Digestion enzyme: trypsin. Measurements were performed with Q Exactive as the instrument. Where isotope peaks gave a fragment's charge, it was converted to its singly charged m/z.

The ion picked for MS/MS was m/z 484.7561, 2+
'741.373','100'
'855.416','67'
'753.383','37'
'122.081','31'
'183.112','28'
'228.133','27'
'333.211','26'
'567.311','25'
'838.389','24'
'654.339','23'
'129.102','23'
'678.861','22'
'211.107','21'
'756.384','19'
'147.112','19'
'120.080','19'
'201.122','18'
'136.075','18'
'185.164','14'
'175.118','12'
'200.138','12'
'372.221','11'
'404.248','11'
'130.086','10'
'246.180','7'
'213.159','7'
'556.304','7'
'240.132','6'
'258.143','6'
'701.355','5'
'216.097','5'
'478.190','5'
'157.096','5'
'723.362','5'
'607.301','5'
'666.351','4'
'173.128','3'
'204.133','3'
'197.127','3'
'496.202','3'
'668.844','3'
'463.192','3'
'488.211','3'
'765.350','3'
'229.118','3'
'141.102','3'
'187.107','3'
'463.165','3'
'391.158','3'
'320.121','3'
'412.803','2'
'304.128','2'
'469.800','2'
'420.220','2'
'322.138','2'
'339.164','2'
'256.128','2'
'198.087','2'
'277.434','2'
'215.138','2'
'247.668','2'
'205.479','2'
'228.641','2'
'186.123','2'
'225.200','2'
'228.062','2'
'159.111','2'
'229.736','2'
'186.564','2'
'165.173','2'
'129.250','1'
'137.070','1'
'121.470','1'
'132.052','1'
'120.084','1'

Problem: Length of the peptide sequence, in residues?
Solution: The peptide is 9 residues long.

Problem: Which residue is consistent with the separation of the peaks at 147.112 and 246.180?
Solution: The spacing comes out at 99.068. That corresponds to valine (V), residue mass 99.068.

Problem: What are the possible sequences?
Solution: LNSSYASVK
Posterior probability: 99%

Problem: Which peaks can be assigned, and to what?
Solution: [(129.102, "y1-H2O"), (130.086, "y1-NH3"), (136.075, "immonium Y"), (147.112, "y1"), (159.111, "internal SV-CO"), (187.107, "internal SV"), (200.138, "a2"), (211.107, "b2-NH3"), (228.133, "b2"), (240.132, "internal ASV-H2O"), (246.180, "y2"), (258.143, "internal ASV"), (304.128, "internal SYA-H2O"), (322.138, "internal SYA"), (333.211, "y3"), (404.248, "y4"), (567.311, "y5"), (654.339, "y6"), (723.362, "y7-H2O"), (741.373, "y7"), (838.389, "y8-NH3"), (855.416, "y8")]

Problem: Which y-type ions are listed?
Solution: y1, y2, y3, y4, y5, y6, y7 and y8.